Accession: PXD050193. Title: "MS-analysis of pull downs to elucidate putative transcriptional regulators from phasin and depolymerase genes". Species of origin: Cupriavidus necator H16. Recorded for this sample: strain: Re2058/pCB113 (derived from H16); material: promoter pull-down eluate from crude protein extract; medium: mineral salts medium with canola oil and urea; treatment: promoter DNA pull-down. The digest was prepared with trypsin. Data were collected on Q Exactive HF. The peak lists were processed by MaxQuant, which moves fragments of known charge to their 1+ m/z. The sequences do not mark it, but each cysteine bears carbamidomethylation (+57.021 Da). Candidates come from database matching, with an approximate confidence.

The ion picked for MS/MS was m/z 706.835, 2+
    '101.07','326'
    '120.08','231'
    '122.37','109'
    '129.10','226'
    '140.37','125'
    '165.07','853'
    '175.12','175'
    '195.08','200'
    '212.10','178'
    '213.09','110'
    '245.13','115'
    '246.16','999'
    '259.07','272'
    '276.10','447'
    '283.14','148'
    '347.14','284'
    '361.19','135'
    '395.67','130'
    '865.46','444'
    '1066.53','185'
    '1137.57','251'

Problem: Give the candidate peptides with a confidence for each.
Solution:
1. M[Oxidation]QANSPFLFDAR - 0.99

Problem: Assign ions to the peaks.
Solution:
246.16	y2
276.10	b2
865.46	y7
101.07	Q immonium
347.14	b3
259.07	b2-17
1137.57	y10
120.08	F immonium
1066.53	y9
212.10	b2-64
175.12	y1
283.14	b3-64
361.19	y3
245.13	int PF

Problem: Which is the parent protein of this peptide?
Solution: DUF2249 domain-containing protein (PHG234, Q7WXA3), residues 1 to 12.

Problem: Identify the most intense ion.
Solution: The annotation at m/z 246.16 is y2, which stands for the last 2 residues (AR), charge 1+.

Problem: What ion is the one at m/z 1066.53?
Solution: mz=1066.53; ion=y9; description=the last 9 residues (NSPFLFDAR), charge 1+

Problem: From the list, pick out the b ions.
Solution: b2 and b3.